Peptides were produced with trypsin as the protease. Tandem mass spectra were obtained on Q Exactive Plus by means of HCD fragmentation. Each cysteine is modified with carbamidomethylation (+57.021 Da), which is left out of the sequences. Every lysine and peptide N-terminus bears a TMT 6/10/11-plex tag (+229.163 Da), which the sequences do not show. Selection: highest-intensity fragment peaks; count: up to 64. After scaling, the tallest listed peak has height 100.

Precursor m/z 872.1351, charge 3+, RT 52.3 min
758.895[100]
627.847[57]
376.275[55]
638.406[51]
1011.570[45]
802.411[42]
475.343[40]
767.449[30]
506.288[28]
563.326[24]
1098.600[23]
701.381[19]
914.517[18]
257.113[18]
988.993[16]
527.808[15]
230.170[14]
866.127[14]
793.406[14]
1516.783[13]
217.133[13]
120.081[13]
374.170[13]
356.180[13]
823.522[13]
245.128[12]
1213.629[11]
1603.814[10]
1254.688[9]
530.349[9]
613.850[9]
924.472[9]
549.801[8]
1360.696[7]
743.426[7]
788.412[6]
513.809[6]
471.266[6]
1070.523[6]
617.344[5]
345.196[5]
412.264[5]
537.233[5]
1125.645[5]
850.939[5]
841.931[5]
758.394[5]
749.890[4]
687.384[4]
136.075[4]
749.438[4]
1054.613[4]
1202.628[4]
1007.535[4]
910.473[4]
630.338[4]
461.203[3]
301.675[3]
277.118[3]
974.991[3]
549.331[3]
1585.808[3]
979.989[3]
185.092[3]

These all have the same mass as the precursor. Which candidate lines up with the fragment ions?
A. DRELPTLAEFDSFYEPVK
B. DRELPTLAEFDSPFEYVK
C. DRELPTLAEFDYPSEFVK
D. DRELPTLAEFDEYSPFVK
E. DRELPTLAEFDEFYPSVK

B

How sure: high, 99%
Fragment matches:
376.275,y(1)
475.343,y(2)
638.406,y(3)
767.449,y(4)
914.517,y(5)
1011.570,y(6)
506.288,y(6)++
1098.600,y(7)
549.801,y(7)++
1213.629,y(8)
1360.696,y(9)
345.196,b(1)
630.338,b(3)
743.426,b(4)
471.266,b(6)++
1054.613,b(7)
527.808,b(7)++
1125.645,b(8)
563.326,b(8)++
1254.688,b(9)
627.847,b(9)++
701.381,b(10)++
1516.783,b(11)
758.895,b(11)++
1603.814,b(12)
802.411,b(12)++
850.939,b(13)++
924.472,b(14)++
988.993,b(15)++
1070.523,b(16)++
749.438,y(4)-H2O
749.890,b(11)-H2O++
1585.808,b(12)-H2O
793.406,b(12)-H2O++
841.931,b(13)-H2O++
979.989,b(15)-H2O++
866.127,prec-H2O+++
185.092,int. SP
217.133,int. PF-CO
245.128,int. PF
277.118,int. EF
374.170,int. PFE
461.203,int. SPFE
537.233,int. PFEY
120.081,immonium F
136.075,immonium Y
230.170,whole tag